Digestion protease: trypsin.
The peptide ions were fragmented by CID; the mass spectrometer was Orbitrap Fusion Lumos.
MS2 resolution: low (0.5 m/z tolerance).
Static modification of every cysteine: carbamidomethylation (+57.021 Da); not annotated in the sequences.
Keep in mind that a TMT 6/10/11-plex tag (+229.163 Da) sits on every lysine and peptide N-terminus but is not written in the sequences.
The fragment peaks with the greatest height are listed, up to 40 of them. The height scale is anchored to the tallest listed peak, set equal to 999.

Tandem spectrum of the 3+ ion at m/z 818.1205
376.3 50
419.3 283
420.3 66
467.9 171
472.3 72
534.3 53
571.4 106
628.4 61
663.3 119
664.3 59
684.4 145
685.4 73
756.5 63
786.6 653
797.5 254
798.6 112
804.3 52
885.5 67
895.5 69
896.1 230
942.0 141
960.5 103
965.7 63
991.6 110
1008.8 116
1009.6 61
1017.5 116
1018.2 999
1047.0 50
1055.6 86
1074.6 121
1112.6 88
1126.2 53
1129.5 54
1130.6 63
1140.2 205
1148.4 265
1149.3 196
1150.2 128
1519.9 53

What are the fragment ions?
  419.3 y3
  420.3 y3+i
  467.9 y7²⁺
  472.3 b2
  534.3 y4
  571.4 b3
  663.3 y5
  664.3 y5+i
  684.4 b4
  685.4 b4+i
  797.5 b5
  798.6 b5+i
  895.5 b14²⁺
  942.0 y16²⁺
  960.5 b15²⁺
  1008.8 b16-H2O²⁺
  1017.5 b16²⁺
  1074.6 b17²⁺
  1129.5 y9-NH3
  1130.6 b18-H2O²⁺

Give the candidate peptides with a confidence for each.
NQVIIPLVLSPDRDEDLMR
Confidence in the match: 0.99

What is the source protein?
Mediator of RNA polymerase II transcription subunit 8 (MED8, Q96G25), residues 73 to 91.

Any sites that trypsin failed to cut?
Yes, 1; the enzyme did not cut after R13.

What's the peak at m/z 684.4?
What appears at m/z 684.4 is b4, namely the first 4 residues (NQVI), charge 1+.

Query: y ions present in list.
y3, y4, y5, y7 and y16.